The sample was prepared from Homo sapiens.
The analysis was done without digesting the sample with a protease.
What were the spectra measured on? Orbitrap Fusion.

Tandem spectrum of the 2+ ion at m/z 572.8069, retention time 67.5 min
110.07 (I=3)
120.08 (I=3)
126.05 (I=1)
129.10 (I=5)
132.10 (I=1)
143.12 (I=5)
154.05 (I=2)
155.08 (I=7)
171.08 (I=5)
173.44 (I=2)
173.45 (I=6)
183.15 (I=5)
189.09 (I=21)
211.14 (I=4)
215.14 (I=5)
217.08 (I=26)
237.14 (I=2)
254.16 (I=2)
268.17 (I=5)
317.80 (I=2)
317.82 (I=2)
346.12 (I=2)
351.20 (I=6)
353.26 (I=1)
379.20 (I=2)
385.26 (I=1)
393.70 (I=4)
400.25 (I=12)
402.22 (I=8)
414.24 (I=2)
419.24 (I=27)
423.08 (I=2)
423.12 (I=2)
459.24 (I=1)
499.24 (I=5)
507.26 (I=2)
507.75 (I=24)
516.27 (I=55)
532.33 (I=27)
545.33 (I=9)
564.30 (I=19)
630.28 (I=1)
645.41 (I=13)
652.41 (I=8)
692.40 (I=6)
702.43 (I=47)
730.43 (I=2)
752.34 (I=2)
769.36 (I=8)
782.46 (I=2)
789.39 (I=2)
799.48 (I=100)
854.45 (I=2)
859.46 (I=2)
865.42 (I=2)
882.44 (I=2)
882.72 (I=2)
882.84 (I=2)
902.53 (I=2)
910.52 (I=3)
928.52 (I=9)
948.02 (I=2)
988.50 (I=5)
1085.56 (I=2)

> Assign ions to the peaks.
799.48,y_7
702.43,y_6
532.33,y_4
419.24,y_3
217.08,b_2
189.09,a_2
564.30,prec-NH3²⁺
645.41,y_5
400.25,y_7²⁺
928.52,y_8
402.22,y_3-NH3
155.08,int(PG)
268.17,int(PGI)
183.15,int(IP-CO)
211.14,int(IP)
120.08,imm F
910.52,y_8-H2O
346.12,b_3
782.46,y_7-NH3
254.16,int(PR)

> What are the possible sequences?
SEEPGIIPRF
Estimated probability: 99%